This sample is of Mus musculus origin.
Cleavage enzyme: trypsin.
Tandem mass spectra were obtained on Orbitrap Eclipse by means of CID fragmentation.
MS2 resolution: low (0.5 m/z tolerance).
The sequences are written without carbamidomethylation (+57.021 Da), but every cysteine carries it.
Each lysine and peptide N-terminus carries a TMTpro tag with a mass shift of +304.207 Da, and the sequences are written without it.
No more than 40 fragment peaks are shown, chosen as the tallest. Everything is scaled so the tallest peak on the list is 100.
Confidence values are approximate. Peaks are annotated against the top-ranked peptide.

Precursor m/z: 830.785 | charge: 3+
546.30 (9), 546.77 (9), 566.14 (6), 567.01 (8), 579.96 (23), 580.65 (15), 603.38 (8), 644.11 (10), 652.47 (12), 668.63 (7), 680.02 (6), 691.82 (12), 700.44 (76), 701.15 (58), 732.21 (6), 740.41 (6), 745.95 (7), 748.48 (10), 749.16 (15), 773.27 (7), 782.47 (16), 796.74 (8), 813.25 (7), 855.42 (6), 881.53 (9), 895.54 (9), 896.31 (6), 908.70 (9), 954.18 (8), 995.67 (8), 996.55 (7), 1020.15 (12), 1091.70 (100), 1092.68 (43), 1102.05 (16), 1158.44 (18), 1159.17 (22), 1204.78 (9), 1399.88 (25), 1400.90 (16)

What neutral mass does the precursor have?
Taking the proton mass 1.00728 off the m/z and then multiplying by 3 gives 2489.333 Da.

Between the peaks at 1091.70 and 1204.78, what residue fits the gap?
For a gap of 113.08, the match is leucine or isoleucine (L/I), with residue mass 113.08.

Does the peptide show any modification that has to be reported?
No modification to report.

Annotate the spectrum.
y6 782.47, y7 895.54, y9 1091.70, y9++ 546.30, y10 1204.78, y12++ 748.48, b3 652.47, b5 881.53, b6 995.67, b7++ 579.96, b8++ 644.11, b9 1399.88, b9++ 700.44, b10++ 749.16, b16++ 1102.05, b14-H2O++ 954.18, y9 isotope 1092.68, b9 isotope 1400.90

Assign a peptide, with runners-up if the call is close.
SFLTQNYQLPVLDTMFIR, confident, 99%

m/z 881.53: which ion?
m/z 881.53 corresponds to b5, i.e. the first 5 residues (SFLTQ), charge 1+.

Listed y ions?
y6, y7, y9, y10 and y12.

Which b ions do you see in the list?
b3, b5, b6, b7, b8, b9, b10 and b16.

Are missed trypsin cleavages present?
No.